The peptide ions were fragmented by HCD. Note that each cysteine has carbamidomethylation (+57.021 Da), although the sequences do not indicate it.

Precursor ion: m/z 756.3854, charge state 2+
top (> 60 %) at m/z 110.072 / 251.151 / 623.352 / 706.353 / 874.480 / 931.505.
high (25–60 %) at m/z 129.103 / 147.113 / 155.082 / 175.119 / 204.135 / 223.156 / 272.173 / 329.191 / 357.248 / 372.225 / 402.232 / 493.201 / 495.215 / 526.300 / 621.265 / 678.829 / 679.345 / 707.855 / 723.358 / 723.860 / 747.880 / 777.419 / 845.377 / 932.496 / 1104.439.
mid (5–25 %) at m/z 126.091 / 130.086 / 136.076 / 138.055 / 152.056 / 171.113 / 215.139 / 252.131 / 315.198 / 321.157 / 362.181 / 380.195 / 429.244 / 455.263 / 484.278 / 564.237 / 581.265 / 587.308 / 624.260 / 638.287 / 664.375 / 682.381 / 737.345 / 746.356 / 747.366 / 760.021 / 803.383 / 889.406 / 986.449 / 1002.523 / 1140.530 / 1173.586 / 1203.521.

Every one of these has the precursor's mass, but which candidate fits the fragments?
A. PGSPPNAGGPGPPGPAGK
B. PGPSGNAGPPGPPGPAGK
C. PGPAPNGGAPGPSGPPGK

Answer: B (PGPSGNAGPPGPPGPAGK). b and y ions matched: 14 for A, 20 for B and 7 for C.

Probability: 0.99
Labelled peaks: y1 147.113; y2 204.135; y4 372.225; y5 429.244; y6 526.300; y7 623.352; y9 777.419; y10 874.480; y11 931.505; y12 1002.523; y14 1173.586; y14++ 587.308; y16++ 679.345; y17++ 707.855; b2 155.082; b3 252.131; b7 581.265; b8 638.287; b11 889.406; b14 1140.530; y1-H2O 129.103; y1-NH3 130.086; b4-H2O 321.157; b6-NH3 493.201; b7-NH3 564.237; b8-NH3 621.265; prec-H2O++ 747.366; prec-NH3++ 747.880; internal-PGPAG 380.195